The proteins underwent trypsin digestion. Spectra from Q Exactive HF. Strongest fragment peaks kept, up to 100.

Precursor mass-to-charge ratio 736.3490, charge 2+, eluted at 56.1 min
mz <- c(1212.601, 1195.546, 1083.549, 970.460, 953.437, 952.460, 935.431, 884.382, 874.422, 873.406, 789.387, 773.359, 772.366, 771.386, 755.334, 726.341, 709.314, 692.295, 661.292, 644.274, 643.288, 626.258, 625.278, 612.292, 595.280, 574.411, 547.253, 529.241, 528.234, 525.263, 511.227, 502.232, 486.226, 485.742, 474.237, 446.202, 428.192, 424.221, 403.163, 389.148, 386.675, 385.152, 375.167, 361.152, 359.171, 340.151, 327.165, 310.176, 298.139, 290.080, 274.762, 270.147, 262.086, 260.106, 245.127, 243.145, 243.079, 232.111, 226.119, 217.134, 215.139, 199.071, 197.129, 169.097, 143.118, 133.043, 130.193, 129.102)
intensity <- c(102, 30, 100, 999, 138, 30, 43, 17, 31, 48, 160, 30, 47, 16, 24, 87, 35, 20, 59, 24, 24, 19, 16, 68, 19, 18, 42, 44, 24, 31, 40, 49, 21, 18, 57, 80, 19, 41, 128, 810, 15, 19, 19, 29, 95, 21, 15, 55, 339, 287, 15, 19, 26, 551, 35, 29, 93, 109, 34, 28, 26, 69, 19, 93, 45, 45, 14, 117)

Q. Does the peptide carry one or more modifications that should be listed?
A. Yes, as follows: carbamidomethylation on C2.

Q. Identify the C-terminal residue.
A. Tyrosine (Y).

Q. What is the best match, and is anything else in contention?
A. VC(+57.02)EIPFNSTNKY
Match probability: 0.99

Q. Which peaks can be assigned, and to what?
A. 133.043 [imm C(cam)], 217.134 [internal PF-CO], 232.111 [a2], 243.145 [internal NK], 245.127 [internal PF], 260.106 [b2], 262.086 [internal C(+57.02)E-CO], 290.080 [internal C(+57.02)E], 310.176 [y2], 359.171 [internal PFN], 361.152 [a3], 385.152 [internal C(+57.02)EI-H2O], 389.148 [b3], 403.163 [internal C(+57.02)EI], 424.221 [y3], 446.202 [internal PFNS], 474.237 [a4], 485.742 [y8++], 502.232 [b4], 525.263 [y4], 547.253 [internal PFNST], 595.280 [y5-NH3], 612.292 [y5], 661.292 [internal PFNSTN], 709.314 [y6-NH3], 726.341 [y6], 873.406 [y7], 952.460 [y8-H2O], 953.437 [y8-NH3], 970.460 [y8], 1083.549 [y9], 1195.546 [y10-NH3], 1212.601 [y10]

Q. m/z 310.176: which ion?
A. m/z 310.176 is due to y2, that is, the last 2 residues (KY), charge 1+.

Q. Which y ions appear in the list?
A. y2, y3, y4, y5, y6, y7, y8, y9 and y10.

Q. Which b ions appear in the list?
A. b2, b3 and b4.

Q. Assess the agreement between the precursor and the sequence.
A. Taking 736.3479 as the calculated m/z, the error equals +1.4 ppm.